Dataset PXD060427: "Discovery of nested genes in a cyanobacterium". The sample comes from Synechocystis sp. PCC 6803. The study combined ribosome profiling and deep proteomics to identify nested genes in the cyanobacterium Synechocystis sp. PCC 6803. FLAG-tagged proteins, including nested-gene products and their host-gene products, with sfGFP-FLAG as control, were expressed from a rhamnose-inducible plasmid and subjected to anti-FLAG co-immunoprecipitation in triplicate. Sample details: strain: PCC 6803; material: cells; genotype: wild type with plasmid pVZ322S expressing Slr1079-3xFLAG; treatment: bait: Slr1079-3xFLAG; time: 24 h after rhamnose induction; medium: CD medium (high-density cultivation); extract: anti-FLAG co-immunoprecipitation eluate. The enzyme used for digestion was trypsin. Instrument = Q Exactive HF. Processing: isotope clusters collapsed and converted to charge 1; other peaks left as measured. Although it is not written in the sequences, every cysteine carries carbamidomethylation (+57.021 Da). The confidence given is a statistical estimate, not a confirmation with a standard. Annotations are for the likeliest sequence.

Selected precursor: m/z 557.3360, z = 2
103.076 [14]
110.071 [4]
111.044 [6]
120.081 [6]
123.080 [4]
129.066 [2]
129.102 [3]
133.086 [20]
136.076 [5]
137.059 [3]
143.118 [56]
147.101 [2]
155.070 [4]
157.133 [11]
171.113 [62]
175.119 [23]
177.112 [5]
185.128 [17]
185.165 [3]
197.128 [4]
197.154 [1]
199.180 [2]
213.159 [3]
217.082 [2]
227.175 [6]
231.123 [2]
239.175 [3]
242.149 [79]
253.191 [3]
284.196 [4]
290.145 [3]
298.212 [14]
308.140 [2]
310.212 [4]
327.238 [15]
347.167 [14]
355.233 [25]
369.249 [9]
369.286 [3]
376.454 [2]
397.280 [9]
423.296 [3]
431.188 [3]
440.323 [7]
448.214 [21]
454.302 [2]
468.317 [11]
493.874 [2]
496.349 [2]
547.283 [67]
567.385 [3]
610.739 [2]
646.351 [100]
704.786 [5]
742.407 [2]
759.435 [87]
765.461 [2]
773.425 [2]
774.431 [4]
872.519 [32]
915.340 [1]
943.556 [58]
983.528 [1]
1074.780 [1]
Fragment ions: 175.12 y1 +R, 290.15 y2 +D, 347.17 y3 +G, 448.21 y4 +T, 547.28 y5 +V, 646.35 y6 +V, 759.44 y7 +L, 872.52 y8 +L, 943.56 y9 +A, 171.11 b2 +AV, 242.15 b3 +A, 355.23 b4 +L, 468.32 b5 +L, 567.39 b6 +V, 431.19 y4-NH3, 742.41 y7-NH3, 143.12 a2, 327.24 a4, 440.32 a5, 157.13 int. AL-CO, 185.13 int. AL, 185.17 int. LV-CO, 199.18 int. LL-CO, 213.16 int. LV, 227.18 int. LL, 284.20 int. VAL, 298.21 int. ALL, 397.28 int. VALL
Possible identities: {"AVALLVVTGDR": "99%"}
Theoretical neutral mass: 1112.6554 Da | Cleavages seen: 9 of 10 | Protein's organism: Synechocystis sp.